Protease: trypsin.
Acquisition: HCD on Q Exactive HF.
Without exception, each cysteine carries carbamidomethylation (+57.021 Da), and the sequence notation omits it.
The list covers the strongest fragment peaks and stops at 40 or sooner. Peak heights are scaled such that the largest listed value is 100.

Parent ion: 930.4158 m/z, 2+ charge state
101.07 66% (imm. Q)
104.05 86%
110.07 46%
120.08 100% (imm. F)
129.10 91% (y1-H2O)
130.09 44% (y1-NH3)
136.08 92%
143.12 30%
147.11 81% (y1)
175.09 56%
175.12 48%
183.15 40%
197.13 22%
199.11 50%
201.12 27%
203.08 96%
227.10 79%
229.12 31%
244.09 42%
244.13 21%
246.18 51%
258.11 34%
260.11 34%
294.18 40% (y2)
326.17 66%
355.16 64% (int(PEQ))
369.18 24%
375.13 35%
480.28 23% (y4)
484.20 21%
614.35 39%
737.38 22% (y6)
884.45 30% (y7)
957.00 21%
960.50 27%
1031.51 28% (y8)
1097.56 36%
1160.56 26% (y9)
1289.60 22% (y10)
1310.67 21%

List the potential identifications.
ESPEQEEFFQESVFK
ID confidence: 99%
Close rivals: none close

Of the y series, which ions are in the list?
y1, y2, y4, y6, y7, y8, y9 and y10.

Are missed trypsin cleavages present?
No site was missed.

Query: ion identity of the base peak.
Identity of m/z 120.08: imm. F - the immonium ion of phenylalanine.